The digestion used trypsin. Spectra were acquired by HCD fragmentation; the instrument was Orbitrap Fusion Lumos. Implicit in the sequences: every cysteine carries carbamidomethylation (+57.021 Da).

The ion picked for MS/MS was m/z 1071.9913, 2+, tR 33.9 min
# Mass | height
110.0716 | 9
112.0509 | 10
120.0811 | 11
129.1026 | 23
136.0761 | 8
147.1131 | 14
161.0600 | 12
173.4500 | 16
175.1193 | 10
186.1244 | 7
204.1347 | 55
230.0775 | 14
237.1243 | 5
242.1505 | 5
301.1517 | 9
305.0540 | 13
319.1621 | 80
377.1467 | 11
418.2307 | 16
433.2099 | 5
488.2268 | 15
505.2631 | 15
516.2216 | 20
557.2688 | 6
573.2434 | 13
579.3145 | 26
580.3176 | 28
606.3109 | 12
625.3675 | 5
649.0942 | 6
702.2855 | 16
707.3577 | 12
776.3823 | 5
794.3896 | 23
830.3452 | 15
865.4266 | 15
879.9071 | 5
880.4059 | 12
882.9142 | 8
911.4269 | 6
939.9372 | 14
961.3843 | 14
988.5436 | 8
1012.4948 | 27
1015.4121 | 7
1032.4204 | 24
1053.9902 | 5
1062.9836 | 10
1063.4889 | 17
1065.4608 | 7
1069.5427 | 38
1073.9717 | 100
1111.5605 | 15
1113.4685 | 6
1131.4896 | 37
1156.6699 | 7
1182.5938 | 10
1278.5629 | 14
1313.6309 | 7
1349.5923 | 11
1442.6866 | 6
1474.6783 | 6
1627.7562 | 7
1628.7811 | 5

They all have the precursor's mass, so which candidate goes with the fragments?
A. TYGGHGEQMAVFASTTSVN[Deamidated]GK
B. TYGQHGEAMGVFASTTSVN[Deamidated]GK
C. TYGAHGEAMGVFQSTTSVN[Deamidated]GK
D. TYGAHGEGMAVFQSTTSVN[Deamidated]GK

Result: A, TYGGHGEQMAVFASTTSVN[Deamidated]GK. How many b and y ions does each candidate match? 26 for A, 17 for B, 11 for C and 11 for D.

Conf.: probable, 95%
Ion assignments: H immonium = 110.0716 | F immonium = 120.0811 | y1-H2O = 129.1026 | Y immonium = 136.0761 | y1 = 147.1131 | y2-H2O = 186.1244 | y2 = 204.1347 | a2 = 237.1243 | y3-H2O = 301.1517 | y3 = 319.1621 | y4 = 418.2307 | a5 = 488.2268 | y5 = 505.2631 | b5 = 516.2216 | b6 = 573.2434 | y6 = 606.3109 | b7 = 702.2855 | y7 = 707.3577 | y8-H2O = 776.3823 | y8 = 794.3896 | b8 = 830.3452 | y9 = 865.4266 | y17++ = 882.9142 | y18++ = 911.4269 | y19++ = 939.9372 | b9 = 961.3843 | y10 = 1012.4948 | b10 = 1032.4204 | precursor-H2O++ = 1062.9836 | precursor-NH3++ = 1063.4889 | y11 = 1111.5605 | b11-H2O = 1113.4685 | b11 = 1131.4896 | y12 = 1182.5938 | b12 = 1278.5629 | y13 = 1313.6309 | b13 = 1349.5923 | y16 = 1627.7562